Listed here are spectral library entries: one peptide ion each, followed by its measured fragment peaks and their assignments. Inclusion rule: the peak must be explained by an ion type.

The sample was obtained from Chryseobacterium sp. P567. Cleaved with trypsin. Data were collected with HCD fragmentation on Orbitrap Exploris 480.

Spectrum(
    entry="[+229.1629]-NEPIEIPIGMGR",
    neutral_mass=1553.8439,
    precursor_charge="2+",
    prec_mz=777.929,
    peak_mz=np.array([112.087,158.092,175.119,183.149,211.144,215.114,230.170,232.140,268.165,316.218,340.186,344.213,346.153,363.181,399.206,403.175,420.202,445.260,453.270,456.229,473.255,570.307,613.311,630.338,655.396,683.391,726.393,743.422,768.922,769.415,784.437,795.406,812.433,872.464,897.522,908.497,925.517,985.548,1022.571,1065.581,1082.600,1135.651,1192.675,1193.636,1211.643]),
    RelativeIntensity=np.array([4.8,5.2,15.5,7.7,4.8,8.8,32.3,4.7,9.6,9.1,6.2,34.9,2.8,1.9,3.0,7.1,8.1,37.4,3.4,2.2,70.7,12.4,16.1,33.1,5.8,11.8,2.7,34.2,11.2,27.1,7.7,3.7,62.2,9.6,6.2,2.6,41.6,5.2,3.3,2.2,100.0,5.1,4.3,6.4,17.0]),
    ion=["immonium R-NH3","y1-NH3","y1","PI-CO internal","PI internal","y2-NH3","cleaved tag","y2","PIG internal","a1","EPI internal","b1","y3-NH3","y3","PIGM internal","y4-NH3","y4","a2","PIEI internal","b2-NH3","b2","b3","y6-NH3","y6","a4","b4","y7-NH3","y7","precursor-H2O^2","precursor-NH3^2","a5","b5-NH3","b5","y8","a6","b6-NH3","b6","y9","b7","y10-NH3","y10","b8","b9","y11-H2O","y11"]
)
P(correct): 99%

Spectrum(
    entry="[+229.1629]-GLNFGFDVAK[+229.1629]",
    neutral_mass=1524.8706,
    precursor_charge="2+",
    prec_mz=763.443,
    peak_mz=np.array([120.081,230.170,259.196,287.191,372.280,376.275,400.275,447.313,486.324,514.318,546.380,718.408,754.435,754.930,808.476,963.473,980.502,1012.563,1079.570,1126.607,1150.608,1239.691]),
    RelativeIntensity=np.array([8.7,100.0,4.4,22.7,16.8,45.6,20.5,31.3,7.0,33.2,43.8,15.8,7.4,27.6,8.0,3.4,67.7,15.8,19.3,16.1,17.7,5.7]),
    ion=["immonium F","cleaved tag","a1","b1","a2","y1","b2","y2","a3","b3","y3","b5","precursor-H2O^2","precursor-NH3^2","y5","b7-NH3","b7","y7","b8","y8","b9","y9"]
)
P(correct): 99%